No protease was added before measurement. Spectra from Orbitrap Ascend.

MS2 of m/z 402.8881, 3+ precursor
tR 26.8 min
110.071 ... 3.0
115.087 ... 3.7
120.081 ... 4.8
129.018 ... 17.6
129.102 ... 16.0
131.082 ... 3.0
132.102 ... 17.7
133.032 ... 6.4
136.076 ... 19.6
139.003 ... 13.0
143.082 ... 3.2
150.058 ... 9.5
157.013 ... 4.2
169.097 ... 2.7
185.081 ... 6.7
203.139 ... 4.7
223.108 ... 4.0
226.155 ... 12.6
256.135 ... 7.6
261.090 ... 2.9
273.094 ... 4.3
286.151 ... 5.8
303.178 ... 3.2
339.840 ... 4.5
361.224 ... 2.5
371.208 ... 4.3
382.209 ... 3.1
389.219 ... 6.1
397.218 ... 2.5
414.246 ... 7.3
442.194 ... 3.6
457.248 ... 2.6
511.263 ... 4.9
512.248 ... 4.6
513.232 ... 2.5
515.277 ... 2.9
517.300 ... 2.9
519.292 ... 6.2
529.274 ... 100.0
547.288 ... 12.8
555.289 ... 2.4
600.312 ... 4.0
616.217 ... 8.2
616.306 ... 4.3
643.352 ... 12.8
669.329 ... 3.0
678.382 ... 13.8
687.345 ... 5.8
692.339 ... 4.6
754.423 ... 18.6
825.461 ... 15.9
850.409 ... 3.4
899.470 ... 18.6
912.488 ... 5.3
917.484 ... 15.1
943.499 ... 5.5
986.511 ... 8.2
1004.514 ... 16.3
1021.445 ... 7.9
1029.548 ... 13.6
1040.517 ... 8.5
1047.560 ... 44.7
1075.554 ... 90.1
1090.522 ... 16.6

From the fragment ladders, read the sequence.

Precursor m/z 402.8881 at 3+ works out to 1205.642 Da neutral mass.

From the C-terminus, the y series, with water plus one proton (19.018) as its origin:
y1 132.102: +113.084 = L/I
y2 203.139: +71.037 = A
y? 678.382: +475.243 = a gap of unknown composition
MH+ - last y ion: 528.27 = a gap of unknown composition

Beginning at a proton (1.007), read the b ions from the N-terminus:
b2 286.151: +285.144 = a gap that may be E + R, or V + W (this step gives no order)
b3 414.246: +128.095 = K
b4 529.274: +115.028 = D
b6 754.423: +225.149 = a gap that may be K + P (this step gives no order)
b7 917.484: +163.061 = Y
b8 1004.514: +87.030 = S
b9 1075.554: +71.040 = A
End of the b ladder to MH+ - H2O: 113.09 = L/I

These singly charged ions give only part of the sequence: [285.144]KD[225.149]YSAL. L is written for L/I.

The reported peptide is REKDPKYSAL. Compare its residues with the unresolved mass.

RE weighs 285.144, for the gap of 285.144.
PK weighs 225.148, for the gap of 225.149.
Calculated mass 1205.640 Da; observed 1205.642 Da.

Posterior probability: 99%
Peak annotations:
| m/z | ion |
|---|---|
| 132.102 | y1 |
| 136.076 | imm. Y |
| 203.139 | y2 |
| 226.155 | int. PK |
| 256.135 | b4-18^2+ |
| 286.151 | b2 |
| 389.219 | int. PKY |
| 414.246 | b3 |
| 511.263 | b4-18 |
| 512.248 | b4-17 |
| 529.274 | b4 |
| 547.288 | int. PKYSA |
| 678.382 | y6 |
| 754.423 | b6 |
| 899.470 | b7-18 |
| 917.484 | b7 |
| 986.511 | b8-18 |
| 1004.514 | b8 |
| 1047.560 | a9 |
| 1075.554 | b9 |